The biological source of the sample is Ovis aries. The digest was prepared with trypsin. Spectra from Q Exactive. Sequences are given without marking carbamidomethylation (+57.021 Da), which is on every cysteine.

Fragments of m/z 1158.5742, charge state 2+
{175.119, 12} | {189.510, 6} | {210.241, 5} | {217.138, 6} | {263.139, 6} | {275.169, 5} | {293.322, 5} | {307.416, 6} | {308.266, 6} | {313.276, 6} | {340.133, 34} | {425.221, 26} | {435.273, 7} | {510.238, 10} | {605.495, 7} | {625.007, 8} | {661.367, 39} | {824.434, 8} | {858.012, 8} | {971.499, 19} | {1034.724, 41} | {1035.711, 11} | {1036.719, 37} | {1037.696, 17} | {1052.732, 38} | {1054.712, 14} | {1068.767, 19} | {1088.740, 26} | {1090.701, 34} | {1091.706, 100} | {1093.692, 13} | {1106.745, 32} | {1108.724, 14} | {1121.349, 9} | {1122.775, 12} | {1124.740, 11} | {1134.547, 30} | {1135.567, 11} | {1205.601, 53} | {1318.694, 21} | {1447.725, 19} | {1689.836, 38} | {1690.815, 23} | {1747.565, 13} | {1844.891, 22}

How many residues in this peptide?
Residue count: 19.

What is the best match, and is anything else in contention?
EPMIGVNQELAYFYPELFR
Est. probability: 0.99
Could also be: none in contention

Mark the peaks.
175.119 [y1]; 340.133 [b3-H2O]; 435.273 [y3]; 510.238 [b5-H2O]; 661.367 [y5]; 824.434 [y6]; 971.499 [y7]; 1205.601 [y9]; 1318.694 [y10]; 1447.725 [y11]; 1689.836 [y13]

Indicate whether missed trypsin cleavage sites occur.
No site was missed.